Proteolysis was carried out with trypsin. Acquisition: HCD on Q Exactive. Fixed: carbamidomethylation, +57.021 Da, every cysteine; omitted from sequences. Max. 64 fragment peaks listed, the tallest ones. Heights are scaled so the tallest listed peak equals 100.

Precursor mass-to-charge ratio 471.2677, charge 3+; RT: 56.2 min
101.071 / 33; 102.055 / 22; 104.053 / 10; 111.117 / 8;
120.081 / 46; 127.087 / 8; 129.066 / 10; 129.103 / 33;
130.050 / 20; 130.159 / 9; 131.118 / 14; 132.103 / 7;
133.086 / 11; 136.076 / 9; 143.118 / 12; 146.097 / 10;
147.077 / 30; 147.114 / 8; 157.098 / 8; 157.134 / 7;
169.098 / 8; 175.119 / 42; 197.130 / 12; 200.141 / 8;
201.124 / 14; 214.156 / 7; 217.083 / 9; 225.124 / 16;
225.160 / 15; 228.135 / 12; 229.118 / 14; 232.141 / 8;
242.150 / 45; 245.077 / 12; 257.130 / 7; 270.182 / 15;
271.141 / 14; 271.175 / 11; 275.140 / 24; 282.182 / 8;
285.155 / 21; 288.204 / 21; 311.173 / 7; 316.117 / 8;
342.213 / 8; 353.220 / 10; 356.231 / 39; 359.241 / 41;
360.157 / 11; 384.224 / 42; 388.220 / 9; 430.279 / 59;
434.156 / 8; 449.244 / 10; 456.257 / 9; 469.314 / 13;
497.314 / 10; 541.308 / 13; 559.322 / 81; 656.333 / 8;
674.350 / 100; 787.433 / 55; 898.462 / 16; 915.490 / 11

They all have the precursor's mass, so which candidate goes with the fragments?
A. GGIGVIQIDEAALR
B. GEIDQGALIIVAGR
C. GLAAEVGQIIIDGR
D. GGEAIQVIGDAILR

Candidate A. The b and y ion matches total 12 for A, 2 for B, 4 for C and 2 for D.

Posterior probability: 0.99
Annotation: 101.071 is imm. Q | 102.055 is imm. E | 129.103 is int GV-CO | 157.098 is int GV | 175.119 is y1 | 200.141 is a3 | 201.124 is int ID-CO | 214.156 is int IQ-CO | 217.083 is int DE-CO | 228.135 is b3 | 229.118 is int ID | 242.150 is int IQ | 245.077 is int DE | 270.182 is int IGV | 271.175 is y2-NH3 | 285.155 is b4 | 288.204 is y2 | 316.117 is int DEA | 342.213 is y3-NH3 | 356.231 is a5 | 359.241 is y3 | 384.224 is b5 | 430.279 is y4 | 449.244 is y8-H2O²⁺ | 469.314 is a6 | 497.314 is b6 | 541.308 is y5-H2O | 559.322 is y5 | 656.333 is y6-H2O | 674.350 is y6 | 787.433 is y7 | 898.462 is y8-NH3 | 915.490 is y8